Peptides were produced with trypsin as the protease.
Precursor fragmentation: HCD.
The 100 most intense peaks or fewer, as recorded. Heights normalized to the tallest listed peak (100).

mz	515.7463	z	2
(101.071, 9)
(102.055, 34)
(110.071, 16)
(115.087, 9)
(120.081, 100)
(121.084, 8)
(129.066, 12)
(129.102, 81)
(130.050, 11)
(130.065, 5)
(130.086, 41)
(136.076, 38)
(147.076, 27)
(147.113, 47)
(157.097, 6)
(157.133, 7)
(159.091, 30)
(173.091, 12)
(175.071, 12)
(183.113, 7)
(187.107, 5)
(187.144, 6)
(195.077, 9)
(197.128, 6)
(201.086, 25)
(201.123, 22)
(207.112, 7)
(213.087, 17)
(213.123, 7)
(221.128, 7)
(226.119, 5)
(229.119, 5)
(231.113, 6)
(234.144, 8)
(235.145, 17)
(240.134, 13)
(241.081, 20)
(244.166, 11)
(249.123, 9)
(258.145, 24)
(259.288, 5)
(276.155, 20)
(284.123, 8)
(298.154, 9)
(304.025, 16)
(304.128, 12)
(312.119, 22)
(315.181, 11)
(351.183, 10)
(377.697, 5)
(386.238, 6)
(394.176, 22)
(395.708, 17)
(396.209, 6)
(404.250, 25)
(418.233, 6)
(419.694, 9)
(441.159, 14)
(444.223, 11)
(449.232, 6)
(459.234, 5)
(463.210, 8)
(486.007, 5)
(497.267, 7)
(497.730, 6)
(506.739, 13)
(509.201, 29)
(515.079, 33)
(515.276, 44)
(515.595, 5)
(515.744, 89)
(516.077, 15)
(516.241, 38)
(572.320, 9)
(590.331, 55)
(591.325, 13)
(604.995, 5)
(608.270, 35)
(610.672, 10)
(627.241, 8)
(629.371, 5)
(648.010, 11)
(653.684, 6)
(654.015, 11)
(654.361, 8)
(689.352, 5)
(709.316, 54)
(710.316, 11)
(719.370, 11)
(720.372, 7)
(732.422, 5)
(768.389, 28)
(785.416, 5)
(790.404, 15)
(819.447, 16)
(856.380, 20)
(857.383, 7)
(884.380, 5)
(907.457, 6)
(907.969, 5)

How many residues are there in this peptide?
The peptide is 8 residues long.

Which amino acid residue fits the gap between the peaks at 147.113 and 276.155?
Observed 129.042, residue mass 129.043, matched to glutamate (E).

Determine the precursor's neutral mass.
From (m/z − 1.00728) × 2 we get 1029.478 Da.

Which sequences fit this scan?
[Gln->pyro-Glu]-QEAEWKEK (99%)

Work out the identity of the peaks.
101.07 -> immonium Q | 102.06 -> immonium E | 129.10 -> y1-H2O | 130.09 -> y1-NH3 | 147.11 -> y1 | 159.09 -> immonium W | 213.09 -> a2 | 241.08 -> b2 | 258.15 -> y2-H2O | 276.16 -> y2 | 284.12 -> a3 | 312.12 -> b3 | 351.18 -> y5-H2O++ | 386.24 -> y3-H2O | 395.71 -> y6++ | 396.21 -> y6++ isotope | 404.25 -> y3 | 441.16 -> b4 | 444.22 -> internal EWK | 506.74 -> prec-H2O++ | 515.74 -> prec++ | 516.24 -> prec++ isotope | 572.32 -> y4-H2O | 590.33 -> y4 | 627.24 -> b5 | 719.37 -> y5 | 720.37 -> y5 isotope | 790.40 -> y6 | 884.38 -> b7
Another precursor seems to contribute: SSFTVDC[Carbamidomethyl]SK, 2+, precursor 515.73. Ions: 175.07 -> b2 | 234.14 -> y2 | 394.18 -> y3 | 509.20 -> y4 | 608.27 -> y5 | 709.32 -> y6 | 856.38 -> y7